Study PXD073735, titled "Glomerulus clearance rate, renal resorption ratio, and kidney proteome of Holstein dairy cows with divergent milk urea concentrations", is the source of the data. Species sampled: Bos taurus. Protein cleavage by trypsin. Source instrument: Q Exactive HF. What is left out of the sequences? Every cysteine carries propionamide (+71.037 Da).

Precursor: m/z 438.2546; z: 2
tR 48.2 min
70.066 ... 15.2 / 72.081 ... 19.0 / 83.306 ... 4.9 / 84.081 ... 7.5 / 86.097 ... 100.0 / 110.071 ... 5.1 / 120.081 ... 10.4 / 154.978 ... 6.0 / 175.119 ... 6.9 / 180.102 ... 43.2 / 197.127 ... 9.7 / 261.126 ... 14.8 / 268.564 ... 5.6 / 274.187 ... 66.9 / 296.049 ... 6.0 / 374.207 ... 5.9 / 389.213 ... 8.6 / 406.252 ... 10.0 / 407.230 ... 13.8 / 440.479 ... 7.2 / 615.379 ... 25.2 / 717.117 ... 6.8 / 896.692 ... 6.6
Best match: IM[Oxidation]LIDVR, 0.99
Modified residues: oxidation on M2; Molecular formula: C38H70N10O11S; Error: +0.0 ppm; Explained intensity: 66%; Cleavages seen: 5 of 6; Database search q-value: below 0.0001; Order not shown by the fragments: I1-M2
Fragment annotation: 72.08 immonium V | 86.10 immonium L/I | 175.12 y1 | 197.13 b2-CH4SO | 261.13 b2 | 274.19 y2 | 374.21 b3 | 389.21 y3 | 406.25 parent-CH4SO^2 | 615.38 y5